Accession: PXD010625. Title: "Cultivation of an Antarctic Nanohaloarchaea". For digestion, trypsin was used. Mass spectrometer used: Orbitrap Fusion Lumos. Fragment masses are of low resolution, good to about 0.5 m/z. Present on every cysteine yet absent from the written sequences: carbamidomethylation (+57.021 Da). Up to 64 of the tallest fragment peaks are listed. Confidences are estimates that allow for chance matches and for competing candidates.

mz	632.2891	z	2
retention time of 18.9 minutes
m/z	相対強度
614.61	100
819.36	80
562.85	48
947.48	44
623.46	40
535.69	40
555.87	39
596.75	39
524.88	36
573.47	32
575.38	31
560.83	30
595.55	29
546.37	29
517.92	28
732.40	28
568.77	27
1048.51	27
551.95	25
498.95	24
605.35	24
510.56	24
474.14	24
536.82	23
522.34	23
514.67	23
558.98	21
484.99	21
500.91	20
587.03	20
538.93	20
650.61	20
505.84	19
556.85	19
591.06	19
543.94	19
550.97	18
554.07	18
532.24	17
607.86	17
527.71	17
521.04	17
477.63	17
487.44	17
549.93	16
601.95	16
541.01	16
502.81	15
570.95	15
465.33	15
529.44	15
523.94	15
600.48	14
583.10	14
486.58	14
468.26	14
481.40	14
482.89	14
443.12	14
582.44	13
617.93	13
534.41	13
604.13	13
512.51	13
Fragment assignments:
ion	m/z
y4	546.37
y6	732.40
y7	819.36
y8	947.48
y9	1048.51
y9 2+	524.88
b6	532.24
parent-H2O 2+	623.46
Candidates:
* GSATQSGEHAYR, 95%
Bond coverage: 5 of 11
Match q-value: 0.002
Residues the ladder does not order: G1-A3, G7-E8, H9-R12